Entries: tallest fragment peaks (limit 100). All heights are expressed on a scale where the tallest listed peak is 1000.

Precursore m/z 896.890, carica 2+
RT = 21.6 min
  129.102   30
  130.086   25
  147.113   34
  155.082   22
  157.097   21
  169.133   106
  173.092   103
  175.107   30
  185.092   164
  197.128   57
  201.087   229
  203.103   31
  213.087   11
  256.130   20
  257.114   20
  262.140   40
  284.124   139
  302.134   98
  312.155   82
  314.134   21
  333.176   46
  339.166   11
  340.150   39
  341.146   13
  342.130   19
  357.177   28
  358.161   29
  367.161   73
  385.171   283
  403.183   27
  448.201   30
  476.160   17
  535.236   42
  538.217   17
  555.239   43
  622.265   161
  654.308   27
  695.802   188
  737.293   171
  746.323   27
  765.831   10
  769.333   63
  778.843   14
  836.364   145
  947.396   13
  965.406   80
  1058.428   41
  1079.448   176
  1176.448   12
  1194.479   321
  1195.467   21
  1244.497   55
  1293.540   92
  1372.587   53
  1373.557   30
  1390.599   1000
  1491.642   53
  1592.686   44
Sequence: AETTPVDNEVDSSDADK
Probability: 99%
Chemical formula: C71H113N19O35
Theoretical neutral mass: 1791.7646 Da
Intensity explained: 88%
Protein match: Uncharacterized protein (SMACR_08204, A0A8S8ZES2)
Location: 487-503
Measured neutral mass: 1791.765 Da
Stretches of unproven order: A1-E2
Assignments: 129.102 = y1-H2O, 130.086 = y1-NH3, 147.113 = y1, 169.133 = PV-CO internal, 173.092 = a2, 175.107 = TT-CO internal, 185.092 = TT-H2O internal, 197.128 = PV internal, 201.087 = b2, 203.103 = TT internal, 262.140 = y2, 284.124 = b3-H2O, 302.134 = b3, 312.155 = PVD internal, 333.176 = y3, 385.171 = b4-H2O, 403.183 = b4, 448.201 = y4, 535.236 = y5, 555.239 = PVDNE internal, 622.265 = y6, 654.308 = PVDNEV internal, 695.802 = y13^2, 737.293 = y7, 746.323 = y14^2, 836.364 = y8, 947.396 = y9-H2O, 965.406 = y9, 1079.448 = y10, 1194.479 = y11, 1293.540 = y12, 1372.587 = y13-H2O, 1373.557 = y13-NH3, 1390.599 = y13, 1491.642 = y14, 1592.686 = y15

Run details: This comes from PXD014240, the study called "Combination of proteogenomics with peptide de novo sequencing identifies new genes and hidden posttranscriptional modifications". The sample was taken from Sordaria macrospora. Conditions of this sample: strain: R19027 (wild type); genotype: wild type; genome: PRJNA391581; material: mycelium; time: 7 days; medium: BMM liquid medium; method: trypsin digestion, pH 8. Protease for the digest: trypsin.